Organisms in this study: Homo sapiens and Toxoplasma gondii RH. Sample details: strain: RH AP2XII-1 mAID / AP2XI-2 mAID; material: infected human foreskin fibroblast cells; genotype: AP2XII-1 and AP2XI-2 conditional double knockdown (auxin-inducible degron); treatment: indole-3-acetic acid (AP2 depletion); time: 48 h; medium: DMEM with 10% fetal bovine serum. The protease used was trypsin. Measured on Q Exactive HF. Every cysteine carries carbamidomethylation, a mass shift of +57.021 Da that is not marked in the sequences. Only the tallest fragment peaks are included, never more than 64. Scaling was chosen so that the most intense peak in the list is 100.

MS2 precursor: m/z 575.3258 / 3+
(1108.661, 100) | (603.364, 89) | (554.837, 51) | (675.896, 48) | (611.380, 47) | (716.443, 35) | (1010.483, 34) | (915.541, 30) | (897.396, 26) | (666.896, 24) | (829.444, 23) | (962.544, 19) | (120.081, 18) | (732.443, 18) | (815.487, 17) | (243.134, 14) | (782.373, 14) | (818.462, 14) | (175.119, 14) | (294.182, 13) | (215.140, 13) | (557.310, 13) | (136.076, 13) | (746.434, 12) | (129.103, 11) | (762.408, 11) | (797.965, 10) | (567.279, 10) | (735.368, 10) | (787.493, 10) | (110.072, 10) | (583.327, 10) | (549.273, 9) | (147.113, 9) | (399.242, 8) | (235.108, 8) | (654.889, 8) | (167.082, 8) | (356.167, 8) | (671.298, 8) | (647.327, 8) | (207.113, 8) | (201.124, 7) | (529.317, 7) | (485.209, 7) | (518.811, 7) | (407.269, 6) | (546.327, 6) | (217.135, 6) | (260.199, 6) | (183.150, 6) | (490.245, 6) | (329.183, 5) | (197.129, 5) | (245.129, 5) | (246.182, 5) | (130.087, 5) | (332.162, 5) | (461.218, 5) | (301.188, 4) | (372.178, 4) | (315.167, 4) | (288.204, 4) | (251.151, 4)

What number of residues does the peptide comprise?
The peptide has 14 residues.

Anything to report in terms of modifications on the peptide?
None to report.

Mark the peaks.
ion	m/z
y1 +K	147.11
y2 +F	294.18
y3 +L	407.27
y9	1108.66
y9++	554.84
y10++ +L	611.38
y11++ +E	675.90
y12++ +I	732.44
y13++ +M	797.97
y1-H2O	129.10
y1-NH3	130.09
y9-NH3++	546.33
y11-H2O++	666.90
b3-H2O	356.17
b4-H2O	485.21
H immonium	110.07
F immonium	120.08

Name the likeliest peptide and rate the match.
EMIELPLRHPTLFK
Confidence: almost certain, 99%

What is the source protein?
Cell division protein CDC48CY (TGVEG_273090, B9PFU8, Toxoplasma gondii), residues 224 to 237 (other genes whose proteins hold it: 1).